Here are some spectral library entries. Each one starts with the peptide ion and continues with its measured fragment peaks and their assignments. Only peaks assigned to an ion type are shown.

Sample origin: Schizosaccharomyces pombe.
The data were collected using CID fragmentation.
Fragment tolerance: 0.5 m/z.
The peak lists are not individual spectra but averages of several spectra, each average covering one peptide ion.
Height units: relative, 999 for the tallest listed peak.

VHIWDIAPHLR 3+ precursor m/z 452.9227
213.1 [68] [y3^2]
237.2 [248] [b2]
261.7 [520] [y4^2]
288.3 [77] [y2]
297.2 [81] [y5^2]
350.2 [137] [b3]
353.7 [438] [y6^2]
418.3 [53] [b7^2]
420.1 [209] [y10^3]
425.3 [133] [y3]
504.4 [204] [y8^2 or y4-H2O]
522.3 [999] [y4]
523.4 [200] [y4 M+1]
561.0 [573] [y9^2]
593.4 [160] [y5]
629.4 [69] [y10^2]
651.3 [459] [b5]
652.3 [106] [b5 M+1]
764.4 [226] [b6]
765.3 [80] [b6 M+1]
821.5 [129] [y7]
835.5 [112] [b7]
Confidence in the match: 99%

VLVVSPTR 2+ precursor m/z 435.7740
175.2 [45] [y1]
185.2 [122] [a2]
213.1 [253] [b2]
312.2 [134] [b3]
329.8 [53] [y6^2]
373.2 [78] [y3]
383.2 [48] [a4]
411.2 [134] [b4]
426.5 [120] [parent-H2O^2]
460.3 [339] [y4]
498.3 [40] [b5]
559.3 [499] [y5]
658.3 [999] [y6]
659.3 [26] [y6 M+1]
Confidence in the match: 99%

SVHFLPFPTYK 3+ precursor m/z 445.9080
254.7 [289] [y4^2]
292.8 [65] [b5^2]
341.1 [181] [b6^2]
376.9 [252] [y6^2]
405.7 [73] [b7-H2O^2]
411.3 [32] [y3]
414.8 [999] [b7^2]
490.3 [147] [y4-H2O]
508.3 [763] [y4]
509.4 [154] [y4 M+1]
584.3 [129] [b5]
585.3 [38] [b5 M+1]
655.4 [36] [y5]
681.4 [40] [b6]
752.3 [79] [y6]
753.4 [27] [y6 M+1]
828.4 [114] [b7]
829.5 [44] [b7 M+1]
Confidence in the match: 99%

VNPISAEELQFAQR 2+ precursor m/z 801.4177
303.2 [92] [y2]
374.3 [125] [y3]
521.4 [528] [y4]
522.4 [83] [y4 M+1]
649.4 [323] [y5]
650.5 [61] [y5 M+1]
694.9 [999] [y12^2]
762.4 [165] [y6]
763.6 [64] [y6 M+1]
891.5 [154] [y7]
936.5 [64] [b9-NH3]
953.5 [236] [b9]
954.5 [72] [b9 M+1]
1020.5 [182] [y8]
1081.4 [305] [b10]
1082.6 [78] [b10 M+1]
1091.5 [136] [y9]
1178.6 [261] [y10]
1179.6 [65] [y10 M+1]
1200.6 [76] [a11]
1228.6 [199] [b11]
1229.6 [68] [b11 M+1]
1299.5 [186] [b12]
1300.6 [77] [b12 M+1]
1388.7 [75] [y12]
1427.6 [108] [b13]
1428.7 [86] [b13 M+1]
Confidence in the match: 99%